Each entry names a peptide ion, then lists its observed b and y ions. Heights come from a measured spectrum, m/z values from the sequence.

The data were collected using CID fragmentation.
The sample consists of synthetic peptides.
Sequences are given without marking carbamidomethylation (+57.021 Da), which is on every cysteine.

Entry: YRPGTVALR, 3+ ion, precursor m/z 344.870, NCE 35
(144.605 1) (y2^2)
(160.589 1) (b2^2)
(175.119 28) (y1)
(180.124 9) (y3^2)
(209.116 1) (b3^2)
(229.658 16) (y4^2)
(237.627 1) (b4^2)
(280.182 2) (y5^2)
(288.150 49) (b5^2)
(288.203 49) (y2)
(320.172 6) (b2)
(337.685 54) (b6^2)
(357.219 8) (y7^2)
(359.240 100) (y3)
(373.203 21) (b7^2)
(417.224 3) (b3)
(429.745 4) (b8^2)
(435.269 3) (y8^2)
(458.309 13) (y4)
(474.246 3) (b4)
(559.356 1) (y5)
(575.294 16) (b5)
(616.378 1) (y6)
(674.362 5) (b6)
(745.399 1) (b7)

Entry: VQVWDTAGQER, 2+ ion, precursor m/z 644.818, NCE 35
(228.134 41) (b2)
(280.643 1) (y5^2)
(304.162 8) (y2)
(327.203 29) (b3)
(432.220 7) (y3)
(481.720 1) (y8^2)
(489.242 34) (y4)
(513.282 14) (b4)
(531.254 8) (y9^2)
(560.279 20) (y5)
(595.283 5) (y10^2)
(628.309 14) (b5)
(661.326 24) (y6)
(729.357 6) (b6)
(776.353 48) (y7)
(800.394 15) (b7)
(857.415 4) (b8)
(962.433 93) (y8)
(985.474 7) (b9)
(1061.501 100) (y9)
(1114.516 4) (b10)
(1189.560 1) (y10)

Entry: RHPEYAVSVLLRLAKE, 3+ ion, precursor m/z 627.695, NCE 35
(196.114 1) (b3^2)
(260.635 1) (b4^2)
(276.155 6) (y2)
(294.167 4) (b2)
(308.692 1) (y5^2)
(342.167 11) (b5^2)
(347.193 2) (y3)
(365.235 1) (y6^2)
(377.685 20) (b6^2)
(391.220 2) (b3)
(421.777 4) (y7^2)
(427.219 7) (b7^2)
(460.277 4) (y4)
(470.735 10) (b8^2)
(471.311 7) (y8^2)
(514.827 10) (y9^2)
(520.263 17) (b4)
(520.270 17) (b9^2)
(564.361 8) (y10^2)
(576.812 11) (b10^2)
(616.378 32) (y5)
(633.354 2) (b11^2)
(681.411 4) (y12^2)
(683.326 6) (b5)
(711.404 23) (b12^2)
(729.462 25) (y6)
(745.932 5) (y13^2)
(754.363 27) (b6)
(767.946 11) (b13^2)
(794.459 16) (y14^2)
(803.465 100) (b14^2)
(842.546 23) (y7)
(853.432 13) (b7)
(862.988 7) (y15^2)
(867.512 51) (b15^2)
(940.464 6) (b8)
(941.614 10) (y8)
(1028.646 12) (y9)
(1039.532 6) (b9)
(1127.715 2) (y10)
(1152.616 1) (b10)
(1198.752 1) (y11)
(1265.700 1) (b11)
(1361.815 1) (y12)
(1490.858 1) (y13)
(1587.911 1) (y14)

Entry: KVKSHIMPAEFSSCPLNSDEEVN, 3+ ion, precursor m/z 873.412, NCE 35
(290.682 1) (b5^2)
(347.224 2) (b6^2)
(356.266 1) (b3)
(361.172 1) (y3)
(412.744 19) (b7^2)
(443.298 1) (b4)
(461.271 2) (b8^2)
(490.214 1) (y4)
(496.789 2) (b9^2)
(561.310 14) (b10^2)
(580.357 2) (b5)
(605.241 1) (y5)
(634.845 16) (b11^2)
(678.361 8) (b12^2)
(692.273 2) (y6)
(693.441 9) (b6)
(721.877 6) (b13^2)
(801.892 48) (b14^2)
(806.316 4) (y7)
(824.481 16) (b7)
(850.418 4) (b15^2)
(906.960 20) (b16^2)
(919.400 1) (y8)
(921.534 1) (b8)
(963.982 22) (b17^2)
(992.571 1) (b9)
(1007.498 8) (b18^2)
(1016.453 20) (y9)
(1065.011 22) (b19^2)
(1088.470 1) (y19^2)
(1121.614 5) (b10)
(1129.533 24) (b20^2)
(1131.986 3) (y20^2)
(1176.484 4) (y10)
(1194.054 100) (b21^2)
(1243.588 96) (b22^2)
(1263.516 2) (y11)
(1268.682 1) (b11)
(1350.548 4) (y12)
(1355.714 1) (b12)
(1442.746 1) (b13)
(1497.616 3) (y13)
(1602.777 1) (b14)
(1626.659 1) (y14)
(1697.696 1) (y15)
(1699.829 1) (b15)
(1794.749 4) (y16)
(1925.789 1) (y17)
(1926.956 1) (b17)

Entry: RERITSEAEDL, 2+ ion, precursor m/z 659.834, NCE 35
(247.129 2) (y2)
(286.151 2) (b2)
(372.212 2) (b6^2)
(376.171 1) (y3)
(436.733 11) (b7^2)
(442.252 3) (b3)
(447.209 1) (y4)
(472.251 3) (b8^2)
(517.262 1) (y9^2)
(536.773 18) (b9^2)
(555.336 1) (b4)
(581.783 2) (y10^2)
(594.286 100) (b10^2)
(743.416 1) (b6)
(764.331 1) (y7)
(877.415 1) (y8)
(943.496 1) (b8)
(1033.516 2) (y9)
(1162.559 1) (y10)
(1187.565 1) (b10)

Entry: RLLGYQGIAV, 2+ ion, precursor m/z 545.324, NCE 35
(189.123 14) (y2)
(270.192 1) (b2)
(302.184 1) (b5^2)
(302.207 1) (y3)
(359.229 2) (y4)
(366.214 1) (b6^2)
(383.277 3) (b3)
(394.724 3) (b7^2)
(440.298 1) (b4)
(451.266 27) (b8^2)
(486.785 100) (b9^2)
(603.361 4) (b5)
(650.351 1) (y6)
(707.372 2) (y7)
(731.420 6) (b6)
(788.441 6) (b7)
(820.456 1) (y8)
(901.525 44) (b8)
(933.540 1) (y9)
(972.562 6) (b9)

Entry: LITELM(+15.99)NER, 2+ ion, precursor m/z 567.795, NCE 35
(175.119 2) (y1)
(227.175 19) (b2)
(283.124 1) (y4^2)
(304.162 3) (y2)
(328.223 5) (b3)
(339.666 1) (y5^2)
(404.187 1) (y6^2)
(418.204 8) (y3)
(454.711 54) (y7^2)
(457.266 8) (b4)
(511.253 5) (y8^2)
(678.324 23) (y5)
(717.385 4) (b6)
(807.367 15) (y6)
(831.428 1) (b7)
(908.414 100) (y7)
(960.471 4) (b8)
(1021.498 1) (y8)

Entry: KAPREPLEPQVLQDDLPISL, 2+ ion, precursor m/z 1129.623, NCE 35
(332.218 1) (y3)
(429.271 23) (y4)
(453.293 3) (b4)
(542.355 15) (y5)
(582.336 9) (b5)
(623.351 1) (b11^2)
(657.382 2) (y6)
(679.389 3) (b6)
(679.893 3) (b12^2)
(743.922 1) (b13^2)
(772.409 1) (y7)
(792.473 15) (b7)
(801.436 10) (b14^2)
(858.949 12) (b15^2)
(900.467 5) (y8)
(915.491 23) (b16^2)
(921.515 100) (b8)
(964.018 6) (b17^2)
(981.531 1) (y17^2)
(1013.551 6) (y9)
(1018.568 4) (b9)
(1020.560 63) (b18^2)
(1030.057 62) (y18^2)
(1064.076 32) (b19^2)
(1065.576 11) (y19^2)
(1112.620 3) (y10)
(1146.627 7) (b10)
(1240.678 1) (y11)
(1245.695 23) (b11)
(1337.731 35) (y12)
(1358.779 18) (b12)
(1466.774 2) (y13)
(1486.838 11) (b13)
(1579.858 1) (y14)
(1601.865 19) (b14)
(1676.911 6) (y15)
(1716.891 26) (b15)
(1805.953 1) (y16)
(1829.976 28) (b16)
(1927.028 1) (b17)
(1962.054 1) (y17)

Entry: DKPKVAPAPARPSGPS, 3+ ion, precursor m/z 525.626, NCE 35
(171.095 1) (b3^2)
(203.103 5) (y2)
(235.142 1) (b4^2)
(244.129 7) (b2)
(260.124 1) (y3)
(320.195 1) (b6^2)
(336.177 1) (y7^2)
(341.182 2) (b3)
(347.156 5) (y4)
(368.721 6) (b7^2)
(384.704 100) (y8^2)
(404.240 28) (b8^2)
(420.222 4) (y9^2)
(444.209 15) (y5)
(452.766 8) (b9^2)
(468.749 23) (y10^2)
(469.277 13) (b4)
(488.285 6) (b10^2)
(504.267 41) (y11^2)
(566.335 17) (b11^2)
(568.345 4) (b5)
(600.310 6) (y6)
(617.849 2) (y13^2)
(639.382 13) (b6)
(658.378 6) (b13^2)
(666.375 49) (y14^2)
(671.347 11) (y7)
(686.888 14) (b14^2)
(730.423 1) (y15^2)
(735.415 3) (b15^2)
(736.435 8) (b7)
(768.400 71) (y8)
(807.472 44) (b8)
(839.437 8) (y9)
(904.525 1) (b9)
(936.490 6) (y10)
(975.562 1) (b10)
(1007.527 1) (y11)
(1106.595 1) (y12)
(1131.663 1) (b11)